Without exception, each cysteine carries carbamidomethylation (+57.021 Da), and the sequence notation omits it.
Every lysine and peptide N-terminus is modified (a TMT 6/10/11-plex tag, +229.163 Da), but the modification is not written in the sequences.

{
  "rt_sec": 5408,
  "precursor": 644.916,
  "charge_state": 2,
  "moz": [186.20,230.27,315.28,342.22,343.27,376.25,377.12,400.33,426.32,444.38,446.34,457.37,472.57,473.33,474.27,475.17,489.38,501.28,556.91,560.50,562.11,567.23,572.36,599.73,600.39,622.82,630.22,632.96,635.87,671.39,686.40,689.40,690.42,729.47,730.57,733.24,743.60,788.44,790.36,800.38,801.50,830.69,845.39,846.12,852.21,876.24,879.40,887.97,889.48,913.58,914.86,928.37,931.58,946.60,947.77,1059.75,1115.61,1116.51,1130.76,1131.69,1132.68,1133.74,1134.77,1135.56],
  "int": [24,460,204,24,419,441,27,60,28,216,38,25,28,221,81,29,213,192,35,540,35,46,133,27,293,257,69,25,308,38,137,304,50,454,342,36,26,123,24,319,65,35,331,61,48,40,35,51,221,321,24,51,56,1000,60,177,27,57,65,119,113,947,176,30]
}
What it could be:
#1 ITGVEAIK | firm
Calculated monoisotopic mass: 1287.8168 Da | Intensity explained: 60% | Bonds covered: 7 of 7 | Protein match: T-complex protein 1 subunit epsilon (PAPYR_797, A0ABQ8UUH6) | Residues: 28-35 | Order taken from the database: none
Peak labels: 376.25: y1, 489.38: y2, 560.50: y3, 689.40: y4, 788.44: y5, 845.39: y6, 946.60: y7, 343.27: b1, 444.38: b2, 501.28: b3, 600.39: b4, 729.47: b5, 800.38: b6, 913.58: b7, 671.39: y4-18, 426.32: b2-18, 315.28: a1, 473.33: a3, 572.36: a4, 635.87: precursor-18(2+), 377.12: y1 isotope, 690.42: y4 isotope, 801.50: b6 isotope, 947.77: y7 isotope

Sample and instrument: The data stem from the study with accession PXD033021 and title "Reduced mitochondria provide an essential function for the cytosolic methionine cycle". The biological material was derived from Paratrimastix pyriformis. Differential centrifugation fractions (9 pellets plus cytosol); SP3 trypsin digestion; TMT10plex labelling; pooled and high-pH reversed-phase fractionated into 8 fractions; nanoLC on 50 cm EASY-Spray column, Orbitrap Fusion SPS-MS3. The enzyme used for digestion was trypsin. Instrument = Orbitrap Fusion; fragmentation = CID. Fragment tolerance: 0.5 m/z.